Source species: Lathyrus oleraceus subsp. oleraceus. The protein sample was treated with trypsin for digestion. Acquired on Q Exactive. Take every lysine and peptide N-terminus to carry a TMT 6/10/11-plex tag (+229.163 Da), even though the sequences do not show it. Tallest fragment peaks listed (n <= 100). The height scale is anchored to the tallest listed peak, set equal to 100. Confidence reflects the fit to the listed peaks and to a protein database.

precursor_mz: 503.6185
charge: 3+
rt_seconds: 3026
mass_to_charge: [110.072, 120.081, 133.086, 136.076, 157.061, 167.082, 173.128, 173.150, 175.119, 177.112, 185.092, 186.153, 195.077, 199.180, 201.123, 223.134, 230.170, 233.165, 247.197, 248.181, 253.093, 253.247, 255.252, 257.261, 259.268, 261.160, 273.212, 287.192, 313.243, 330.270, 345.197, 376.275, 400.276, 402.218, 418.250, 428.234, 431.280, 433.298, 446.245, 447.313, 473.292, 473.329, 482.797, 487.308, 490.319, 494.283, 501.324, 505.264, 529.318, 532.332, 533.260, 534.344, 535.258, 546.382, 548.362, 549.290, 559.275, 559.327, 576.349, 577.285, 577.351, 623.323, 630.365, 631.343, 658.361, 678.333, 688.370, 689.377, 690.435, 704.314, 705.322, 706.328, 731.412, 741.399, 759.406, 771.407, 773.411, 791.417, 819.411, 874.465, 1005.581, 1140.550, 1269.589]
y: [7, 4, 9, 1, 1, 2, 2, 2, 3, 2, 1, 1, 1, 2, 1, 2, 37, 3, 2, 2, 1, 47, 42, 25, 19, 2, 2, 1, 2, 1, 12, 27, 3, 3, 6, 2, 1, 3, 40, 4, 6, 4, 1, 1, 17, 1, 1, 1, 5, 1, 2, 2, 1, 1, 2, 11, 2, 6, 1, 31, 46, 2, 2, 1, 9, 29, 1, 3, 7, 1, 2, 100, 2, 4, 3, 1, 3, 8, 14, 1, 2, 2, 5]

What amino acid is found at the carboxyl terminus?
Residue: lysine (K).

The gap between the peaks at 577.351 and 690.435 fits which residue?
A difference of 113.084 is observed; it matches leucine or isoleucine (L/I), residue mass 113.084.

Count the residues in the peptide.
The peptide has 9 residues.

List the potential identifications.
DTMEIISNK (99%)

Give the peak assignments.
376.28: y1 | 490.32: y2 | 577.35: y3 | 690.44: y4 | 345.20: b1 | 446.25: b2 | 577.29: b3 | 706.33: b4 | 819.41: b5 | 473.29: y2-17 | 428.23: b2-18 | 559.28: b3-18 | 418.25: a2 | 549.29: a3 | 678.33: a4 | 791.42: a5 | 173.13: internal-IS-28 | 201.12: internal-IS | 230.17: intact tag